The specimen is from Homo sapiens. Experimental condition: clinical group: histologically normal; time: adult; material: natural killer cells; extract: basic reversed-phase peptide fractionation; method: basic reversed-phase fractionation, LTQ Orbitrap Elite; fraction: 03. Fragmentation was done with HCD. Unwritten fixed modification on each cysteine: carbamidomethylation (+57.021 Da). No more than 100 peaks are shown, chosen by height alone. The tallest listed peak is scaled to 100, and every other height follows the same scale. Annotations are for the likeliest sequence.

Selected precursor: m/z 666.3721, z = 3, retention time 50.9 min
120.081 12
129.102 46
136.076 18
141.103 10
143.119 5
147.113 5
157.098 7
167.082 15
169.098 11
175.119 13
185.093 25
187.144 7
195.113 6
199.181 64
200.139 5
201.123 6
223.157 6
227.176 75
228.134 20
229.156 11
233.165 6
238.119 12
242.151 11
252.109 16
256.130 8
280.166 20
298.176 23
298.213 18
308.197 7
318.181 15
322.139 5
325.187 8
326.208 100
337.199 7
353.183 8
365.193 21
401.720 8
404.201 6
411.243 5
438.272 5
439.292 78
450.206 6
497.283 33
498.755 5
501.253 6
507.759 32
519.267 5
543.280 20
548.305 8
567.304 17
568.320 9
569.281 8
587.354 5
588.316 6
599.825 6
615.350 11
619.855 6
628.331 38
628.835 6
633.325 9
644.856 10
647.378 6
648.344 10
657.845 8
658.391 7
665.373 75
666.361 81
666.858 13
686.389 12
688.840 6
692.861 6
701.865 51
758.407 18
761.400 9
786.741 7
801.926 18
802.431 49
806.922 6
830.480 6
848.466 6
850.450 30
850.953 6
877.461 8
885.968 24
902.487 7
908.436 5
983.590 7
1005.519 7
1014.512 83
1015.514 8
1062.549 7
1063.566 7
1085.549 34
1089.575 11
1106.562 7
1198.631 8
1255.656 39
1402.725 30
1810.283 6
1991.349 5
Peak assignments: 175.119 -> y1 | 497.283 -> y5 | 568.320 -> y6 | 802.431 -> y8 | 401.720 -> y8++ | 1014.512 -> y10 | 507.759 -> y10++ | 1085.549 -> y11 | 543.280 -> y11++ | 1198.631 -> y12 | 599.825 -> y12++ | 1255.656 -> y13 | 628.331 -> y13++ | 1402.725 -> y14 | 701.865 -> y14++ | 758.407 -> y15++ | 801.926 -> y16++ | 850.450 -> y17++ | 567.304 -> y17+++ | 885.968 -> y18++ | 227.176 -> b2 | 298.213 -> b3 | 983.590 -> b10 | 648.344 -> y7-NH3 | 498.755 -> y10-H2O++ | 692.861 -> y14-H2O++ | 877.461 -> y18-NH3++ | 199.181 -> a2 | 141.103 -> int(AP-CO) | 157.098 -> int(PS-CO) | 167.082 -> int(PS-H2O) | 169.098 -> int(AP) | 185.093 -> int(PS) | 201.123 -> int(SL) | 238.119 -> int(APS-H2O) | 242.151 -> int(GLA) | 256.130 -> int(APS) | 280.166 -> int(PSL-H2O) | 298.176 -> int(PSL) | 318.181 -> int(LFG) | 615.350 -> int(PSLFGL) | 120.081 -> Imm-F | 628.835 -> y13++ M+1 | 850.953 -> y17++ M+1 | 1015.514 -> y10 M+1
Rank 1: ILAPSLFGLAPDHPAPGPAR, probability 0.99
Chemical formula: C93H145N25O24
Calculated mass: 1996.0894 Da
Share of listed intensity explained: 55%
Protein: RAS protein activator like-3 (RASAL3, Q86YV0)
Residues: 617-636
Species: Homo sapiens
Observed mass: 1996.094 Da
Stretches of unproven order: P11-D12, H13-P14, P16-A19